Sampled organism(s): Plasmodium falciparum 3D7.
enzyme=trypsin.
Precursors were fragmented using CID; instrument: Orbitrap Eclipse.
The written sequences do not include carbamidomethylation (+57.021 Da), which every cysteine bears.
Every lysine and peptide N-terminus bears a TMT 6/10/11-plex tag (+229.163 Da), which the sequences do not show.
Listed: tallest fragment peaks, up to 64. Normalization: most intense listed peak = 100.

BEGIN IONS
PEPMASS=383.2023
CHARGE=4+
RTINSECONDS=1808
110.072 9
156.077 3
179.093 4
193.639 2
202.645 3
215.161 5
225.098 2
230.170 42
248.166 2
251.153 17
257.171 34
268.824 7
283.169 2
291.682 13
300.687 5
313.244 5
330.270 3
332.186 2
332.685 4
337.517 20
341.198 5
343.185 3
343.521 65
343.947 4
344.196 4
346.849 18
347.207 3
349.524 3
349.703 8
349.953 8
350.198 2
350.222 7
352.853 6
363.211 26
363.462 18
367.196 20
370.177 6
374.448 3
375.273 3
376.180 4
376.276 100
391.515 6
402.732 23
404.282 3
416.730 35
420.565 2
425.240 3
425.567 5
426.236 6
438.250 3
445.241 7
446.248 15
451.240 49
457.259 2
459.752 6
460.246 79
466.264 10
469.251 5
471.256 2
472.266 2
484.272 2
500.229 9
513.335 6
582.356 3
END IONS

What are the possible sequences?
RDYS(ph)VSHK (confidence 99%)

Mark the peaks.
y1 at 376.28; b6-H3PO4 2+ at 460.25; intact tag at 230.17; b5-H3PO4 2+ at 416.73; y2 2+ at 257.17; b4-H3PO4 2+ at 367.20; b2 2+ at 251.15; y3-H2O 2+ at 291.68; y6-H3PO4 2+ at 466.26; imm H at 110.07; b6-H2O 2+ at 500.23; y4 2+ at 350.22; y2 at 513.34; y3 2+ at 300.69; b3 2+ at 332.69; y3-H2O at 582.36; b2-NH3 at 484.27; int SH at 225.10; b1 2+ at 193.64

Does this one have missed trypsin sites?
Number missed: 1, directly after R1.

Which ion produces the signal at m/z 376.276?
The peak at m/z 376.276 is y1: the last residue (K), charge 1+.